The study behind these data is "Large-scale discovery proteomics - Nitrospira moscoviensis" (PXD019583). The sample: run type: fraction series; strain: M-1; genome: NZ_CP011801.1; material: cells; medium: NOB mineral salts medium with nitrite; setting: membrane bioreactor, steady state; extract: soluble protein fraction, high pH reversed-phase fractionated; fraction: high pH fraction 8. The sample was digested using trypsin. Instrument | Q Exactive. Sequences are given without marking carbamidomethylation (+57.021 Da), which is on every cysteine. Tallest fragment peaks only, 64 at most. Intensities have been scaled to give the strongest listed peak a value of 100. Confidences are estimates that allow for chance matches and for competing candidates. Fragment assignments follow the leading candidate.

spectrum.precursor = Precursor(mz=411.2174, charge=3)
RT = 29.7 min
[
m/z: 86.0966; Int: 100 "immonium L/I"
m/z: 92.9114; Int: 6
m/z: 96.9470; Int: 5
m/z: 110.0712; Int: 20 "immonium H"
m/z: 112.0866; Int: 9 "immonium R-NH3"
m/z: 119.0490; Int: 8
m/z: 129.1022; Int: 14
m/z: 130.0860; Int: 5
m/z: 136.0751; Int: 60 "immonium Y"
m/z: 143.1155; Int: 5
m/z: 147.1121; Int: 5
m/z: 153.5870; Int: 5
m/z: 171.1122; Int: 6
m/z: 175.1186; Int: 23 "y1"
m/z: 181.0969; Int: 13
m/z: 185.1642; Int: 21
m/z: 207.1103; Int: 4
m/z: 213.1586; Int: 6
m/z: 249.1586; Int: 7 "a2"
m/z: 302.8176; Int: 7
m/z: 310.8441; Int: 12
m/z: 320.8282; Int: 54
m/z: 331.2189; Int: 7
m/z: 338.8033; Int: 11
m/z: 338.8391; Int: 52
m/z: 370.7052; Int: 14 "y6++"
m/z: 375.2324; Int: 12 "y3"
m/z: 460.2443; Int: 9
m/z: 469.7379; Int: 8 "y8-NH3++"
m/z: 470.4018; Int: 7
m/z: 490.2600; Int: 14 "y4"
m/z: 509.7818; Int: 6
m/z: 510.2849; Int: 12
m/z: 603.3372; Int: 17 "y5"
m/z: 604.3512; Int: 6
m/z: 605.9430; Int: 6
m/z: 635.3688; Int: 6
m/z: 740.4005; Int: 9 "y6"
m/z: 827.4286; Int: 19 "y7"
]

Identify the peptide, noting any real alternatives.
IYQSHLDISR - very high, 99%

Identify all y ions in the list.
y1, y3, y4, y5, y6 and y7.

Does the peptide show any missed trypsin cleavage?
None present.

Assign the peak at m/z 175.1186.
Identity of m/z 175.1186: y1 - the last residue (R), charge 1+.

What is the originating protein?
Putative Universal stress protein UspA (Modular protein) (NITMOv2_0498, A0A0K2G7V8), residues 250 to 259.